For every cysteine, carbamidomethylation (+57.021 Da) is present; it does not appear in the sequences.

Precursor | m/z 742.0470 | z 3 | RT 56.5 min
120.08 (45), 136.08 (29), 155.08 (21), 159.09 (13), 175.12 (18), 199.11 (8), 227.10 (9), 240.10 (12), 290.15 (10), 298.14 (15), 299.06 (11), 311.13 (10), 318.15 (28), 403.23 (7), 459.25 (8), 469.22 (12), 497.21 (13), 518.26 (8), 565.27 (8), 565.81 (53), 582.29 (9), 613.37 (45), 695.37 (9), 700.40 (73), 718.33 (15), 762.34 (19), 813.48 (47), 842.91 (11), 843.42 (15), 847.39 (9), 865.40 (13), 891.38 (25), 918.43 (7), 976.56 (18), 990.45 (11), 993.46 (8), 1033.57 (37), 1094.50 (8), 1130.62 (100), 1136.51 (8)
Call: QQAWFGFAGTPGYLSPEVLR (very high)
Molecular formula: C105H150N26O28; Theoretical neutral mass: 2223.1113 Da; Backbone bonds with an ion: 10 of 19; Measured neutral mass: 2223.119 Da
Annotated peaks: 175.12 is y1, 613.37 is y5, 700.40 is y6, 813.48 is y7, 976.56 is y8, 1033.57 is y9, 1130.62 is y10, 565.81 is y10(2+), 718.33 is b6, 865.40 is b7, 993.46 is b9, 1094.50 is b10, 240.10 is b2-NH3, 311.13 is b3-NH3, 497.21 is b4-NH3, 847.39 is b7-H2O, 918.43 is b8-H2O, 155.08 is internal-PG, 199.11 is internal-TP, 227.10 is internal-PE, 318.15 is internal-PGY, 518.26 is internal-PGYLS, 120.08 is imm F, 136.08 is imm Y, 159.09 is imm W

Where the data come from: The sample derives from Homo sapiens. Fragmentation was done with HCD.